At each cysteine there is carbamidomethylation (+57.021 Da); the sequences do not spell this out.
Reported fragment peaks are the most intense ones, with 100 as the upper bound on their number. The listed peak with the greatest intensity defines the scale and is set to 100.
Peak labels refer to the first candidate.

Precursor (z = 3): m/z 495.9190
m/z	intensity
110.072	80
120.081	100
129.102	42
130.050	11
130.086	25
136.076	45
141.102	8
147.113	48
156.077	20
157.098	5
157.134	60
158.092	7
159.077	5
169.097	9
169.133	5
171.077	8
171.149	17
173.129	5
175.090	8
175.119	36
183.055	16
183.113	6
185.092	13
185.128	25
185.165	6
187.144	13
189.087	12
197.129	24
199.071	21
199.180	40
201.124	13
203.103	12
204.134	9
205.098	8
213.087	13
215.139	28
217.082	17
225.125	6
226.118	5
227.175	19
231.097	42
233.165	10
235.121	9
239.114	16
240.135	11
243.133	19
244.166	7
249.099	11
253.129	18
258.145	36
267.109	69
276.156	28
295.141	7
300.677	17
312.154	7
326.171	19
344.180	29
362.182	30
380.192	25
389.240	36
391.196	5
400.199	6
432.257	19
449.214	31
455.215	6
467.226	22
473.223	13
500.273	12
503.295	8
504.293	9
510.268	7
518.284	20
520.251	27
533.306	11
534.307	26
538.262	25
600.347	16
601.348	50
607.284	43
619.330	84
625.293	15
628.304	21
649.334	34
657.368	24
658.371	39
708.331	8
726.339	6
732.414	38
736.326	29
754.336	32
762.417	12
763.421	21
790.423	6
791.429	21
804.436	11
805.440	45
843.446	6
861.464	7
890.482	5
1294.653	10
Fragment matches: 147.113 = y1 +K | 276.156 = y2 +E | 389.240 = y3 +L | 518.284 = y4 +E | 619.330 = y5 +T | 732.414 = y6 +I | 861.464 = y7 +E | 510.268 = y9++ +AS | 267.109 = b2 +HE | 380.192 = b3 +L | 467.226 = b4 +S | 538.262 = b5 +A | 625.293 = b6 +S | 754.336 = b7 +E | 129.102 = y1-H2O | 130.086 = y1-NH3 | 258.145 = y2-H2O | 500.273 = y4-H2O | 843.446 = y7-H2O | 249.099 = b2-H2O | 362.182 = b3-H2O | 449.214 = b4-H2O | 520.251 = b5-H2O | 607.284 = b6-H2O | 736.326 = b7-H2O | 239.114 = a2 | 726.339 = a7 | 326.171 = internal EIT-H2O | 344.180 = internal EIT | 473.223 = internal EITE | 110.072 = imm(H)
Proposed peptide: HELSASEITELEK
Reliability: very strong, 99%
Chemical formula: C63H104N16O25
Calculated mass: 1484.7359 Da
Mass error: -0.5 ppm
Matched intensity: 43%
Bonds covered: 11 of 12
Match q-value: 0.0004
Residues whose order the peaks leave open: H1-E2

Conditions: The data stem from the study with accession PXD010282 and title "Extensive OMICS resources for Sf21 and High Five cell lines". Organisms in this study: Spodoptera frugiperda and Trichoplusia ni. Sample conditions: strain: Sf21; material: cells; extract: tryptic peptides, high pH reversed-phase prefractionated; method: MaxQuant Andromeda peak list, HCD FTMS. Proteins were digested with trypsin. Charge deconvolution was applied to those fragments whose charge was readable.